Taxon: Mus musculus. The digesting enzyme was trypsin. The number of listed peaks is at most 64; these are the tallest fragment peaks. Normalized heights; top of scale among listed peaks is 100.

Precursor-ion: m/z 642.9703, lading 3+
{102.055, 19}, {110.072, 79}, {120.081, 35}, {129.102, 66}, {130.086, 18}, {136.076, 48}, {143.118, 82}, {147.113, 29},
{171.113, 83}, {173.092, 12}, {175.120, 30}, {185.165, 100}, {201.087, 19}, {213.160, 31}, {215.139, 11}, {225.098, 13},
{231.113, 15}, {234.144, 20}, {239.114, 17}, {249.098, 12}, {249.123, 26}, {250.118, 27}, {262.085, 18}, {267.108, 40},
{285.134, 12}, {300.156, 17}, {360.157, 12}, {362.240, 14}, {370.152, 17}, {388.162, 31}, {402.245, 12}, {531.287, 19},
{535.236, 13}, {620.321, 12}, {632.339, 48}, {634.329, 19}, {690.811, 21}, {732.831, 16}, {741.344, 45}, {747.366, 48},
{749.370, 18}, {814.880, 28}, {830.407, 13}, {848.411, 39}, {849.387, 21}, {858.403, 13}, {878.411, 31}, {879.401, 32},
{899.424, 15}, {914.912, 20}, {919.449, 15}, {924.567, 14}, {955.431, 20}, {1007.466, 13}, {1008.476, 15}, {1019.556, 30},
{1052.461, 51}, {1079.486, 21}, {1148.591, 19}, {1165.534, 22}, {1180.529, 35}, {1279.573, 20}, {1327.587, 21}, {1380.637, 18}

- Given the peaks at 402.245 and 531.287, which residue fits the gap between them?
  Observed difference: 129.042. Matching residue: glutamate (E). Residue mass: 129.043.

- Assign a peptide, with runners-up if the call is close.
  VIYSHFTC(cam)ATDTENIR
ID confidence: 0.99

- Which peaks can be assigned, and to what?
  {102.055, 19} [immonium E], {110.072, 79} [immonium H], {120.081, 35} [immonium F], {129.102, 66} [?], {130.086, 18} [?], {136.076, 48} [immonium Y], {143.118, 82} [?], {147.113, 29} [?],
{171.113, 83} [?], {173.092, 12} [?], {175.120, 30} [y1], {185.165, 100} [a2], {201.087, 19} [?], {213.160, 31} [b2], {215.139, 11} [?], {225.098, 13} [?],
{231.113, 15} [?], {234.144, 20} [?], {239.114, 17} [?], {249.098, 12} [?], {249.123, 26} [?], {250.118, 27} [?], {262.085, 18} [?], {267.108, 40} [?],
{285.134, 12} [?], {300.156, 17} [?], {360.157, 12} [?], {362.240, 14} [?], {370.152, 17} [YSH-H2O internal], {388.162, 31} [YSH internal], {402.245, 12} [y3], {531.287, 19} [y4],
{535.236, 13} [?], {620.321, 12} [?], {632.339, 48} [y5], {634.329, 19} [?], {690.811, 21} [?], {732.831, 16} [y12 2+], {741.344, 45} [?], {747.366, 48} [y6],
{749.370, 18} [?], {814.880, 28} [?], {830.407, 13} [b7-H2O], {848.411, 39} [y7], {849.387, 21} [?], {858.403, 13} [?], {878.411, 31} [?], {879.401, 32} [?],
{899.424, 15} [?], {914.912, 20} [?], {919.449, 15} [y8], {924.567, 14} [?], {955.431, 20} [?], {1007.466, 13} [?], {1008.476, 15} [b8], {1019.556, 30} [?],
{1052.461, 51} [?], {1079.486, 21} [b9], {1148.591, 19} [?], {1165.534, 22} [?], {1180.529, 35} [b10], {1279.573, 20} [?], {1327.587, 21} [y11], {1380.637, 18} [?]

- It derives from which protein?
  Guanine nucleotide-binding protein subunit alpha-14 (Gna14, P30677), residues 319 to 334.

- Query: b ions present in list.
  b2, b8, b9 and b10.

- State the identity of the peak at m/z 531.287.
  m/z 531.287 is assigned as y4, that is, the last 4 residues (ENIR), charge 1+.